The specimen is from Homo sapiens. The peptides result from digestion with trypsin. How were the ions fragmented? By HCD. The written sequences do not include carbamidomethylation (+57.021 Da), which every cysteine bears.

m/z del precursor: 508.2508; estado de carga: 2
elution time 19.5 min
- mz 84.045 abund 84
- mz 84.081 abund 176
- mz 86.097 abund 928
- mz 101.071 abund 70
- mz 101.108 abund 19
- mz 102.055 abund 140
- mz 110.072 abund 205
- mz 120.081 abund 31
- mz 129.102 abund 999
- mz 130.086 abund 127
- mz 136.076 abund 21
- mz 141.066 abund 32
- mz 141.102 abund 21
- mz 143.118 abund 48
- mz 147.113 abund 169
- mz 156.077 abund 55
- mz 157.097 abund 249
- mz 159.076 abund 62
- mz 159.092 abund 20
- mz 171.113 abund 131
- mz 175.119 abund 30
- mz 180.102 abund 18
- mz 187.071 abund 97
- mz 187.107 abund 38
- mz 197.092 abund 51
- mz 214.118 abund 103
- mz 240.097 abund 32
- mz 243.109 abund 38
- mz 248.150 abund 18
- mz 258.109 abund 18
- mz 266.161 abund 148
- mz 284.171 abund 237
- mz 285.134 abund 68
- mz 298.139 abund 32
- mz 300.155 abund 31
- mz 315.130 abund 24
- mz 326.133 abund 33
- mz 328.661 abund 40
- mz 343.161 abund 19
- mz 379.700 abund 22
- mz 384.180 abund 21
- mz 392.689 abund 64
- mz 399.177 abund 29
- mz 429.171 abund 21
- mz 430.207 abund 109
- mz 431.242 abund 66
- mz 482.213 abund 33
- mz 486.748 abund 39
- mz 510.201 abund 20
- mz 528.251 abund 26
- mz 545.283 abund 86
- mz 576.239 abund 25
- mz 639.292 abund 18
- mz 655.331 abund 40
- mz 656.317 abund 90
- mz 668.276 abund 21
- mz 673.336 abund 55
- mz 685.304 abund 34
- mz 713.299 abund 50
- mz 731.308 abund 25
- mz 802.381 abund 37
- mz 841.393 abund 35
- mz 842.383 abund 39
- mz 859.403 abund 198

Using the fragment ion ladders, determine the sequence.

Precursor m/z 508.2508 at 2+ works out to 1014.487 Da neutral mass.

Beginning at water plus a proton (19.018), read the y ions from the C-terminus:
y1 147.113: +128.095 = K
y2 284.171: +137.058 = H
y3 431.242: +147.071 = F
y4 545.283: +114.041 = N
y5 673.336: +128.053 = Q
y6 802.381: +129.045 = E
y7 859.403: +57.022 = G
Going from the last y ion to the whole peptide (MH+): 156.09 = a gap that may be R, or G + V (this step gives no order)

In the b series, reading runs from the N-terminus and begins at a proton (1.007):
b? 157.097: +156.090 = a gap that may be R, or G + V (this step gives no order)
b? 214.118: +57.021 = G
b? 343.161: +129.043 = E

Combined: [156.090]GEQNFHK. These steps give only the mass of each gap.

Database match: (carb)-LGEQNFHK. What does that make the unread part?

(carb)-L weighs 156.090, for the gap of 156.090.
The peptide's calculated mass is 1014.488 Da.

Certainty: very strong
Marked peaks:
84.05 E-H2O immonium
84.08 K-NH3 immonium
86.10 L/I immonium
101.07 Q immonium
101.11 K immonium
102.06 E immonium
110.07 H immonium
120.08 F immonium
129.10 a1
130.09 y1-NH3
147.11 y1
157.10 b1
159.08 int(GE-CO)
187.07 int(GE)
214.12 b2
240.10 int(EQ-H2O)
243.11 int(QN)
258.11 int(EQ)
266.16 y2-H2O
284.17 y2
285.13 int(FH)
315.13 int(GEQ)
328.66 y5-NH3++
343.16 b3
392.69 y6-H2O++
399.18 int(NFH)
429.17 int(GEQN)
430.21 y7++
431.24 y3
528.25 y4-NH3
545.28 y4
656.32 y5-NH3
673.34 y5
802.38 y6
841.39 y7-H2O
842.38 y7-NH3
859.40 y7